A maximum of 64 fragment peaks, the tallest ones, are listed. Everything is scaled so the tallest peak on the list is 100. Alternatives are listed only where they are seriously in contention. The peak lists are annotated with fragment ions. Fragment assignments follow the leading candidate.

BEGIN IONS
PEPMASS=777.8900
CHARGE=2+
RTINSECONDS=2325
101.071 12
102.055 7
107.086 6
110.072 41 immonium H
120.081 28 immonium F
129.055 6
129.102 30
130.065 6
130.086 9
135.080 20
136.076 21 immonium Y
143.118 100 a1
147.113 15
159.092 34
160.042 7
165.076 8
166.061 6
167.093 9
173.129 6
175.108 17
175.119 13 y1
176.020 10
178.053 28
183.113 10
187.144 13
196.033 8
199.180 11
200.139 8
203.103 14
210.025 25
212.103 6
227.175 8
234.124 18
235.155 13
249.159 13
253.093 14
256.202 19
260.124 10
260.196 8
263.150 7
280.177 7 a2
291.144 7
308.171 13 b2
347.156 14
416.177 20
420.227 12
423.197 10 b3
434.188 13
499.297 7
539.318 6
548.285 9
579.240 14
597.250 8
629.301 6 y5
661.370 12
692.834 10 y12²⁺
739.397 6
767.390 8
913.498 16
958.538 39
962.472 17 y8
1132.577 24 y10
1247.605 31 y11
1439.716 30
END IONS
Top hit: [Carbamidomethyl]-LHDGLGYIFYSGR (favoured, 75%); LH[Carbamidomethyl]DGLGYIFYSGR (outside chance, 10%)
Localization is not certain.
Taxon: Macrostomum lignano

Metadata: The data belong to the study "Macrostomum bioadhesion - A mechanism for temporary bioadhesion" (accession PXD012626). Sample from Macrostomum lignano. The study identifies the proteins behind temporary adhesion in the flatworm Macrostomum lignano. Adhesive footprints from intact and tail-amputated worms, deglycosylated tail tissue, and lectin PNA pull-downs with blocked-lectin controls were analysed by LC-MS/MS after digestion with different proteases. Conditions of this sample: strain: DV1; material: adhesive footprints. Proteolytic enzyme: trypsin. Note that the data were acquired on Q Exactive with HCD fragmentation.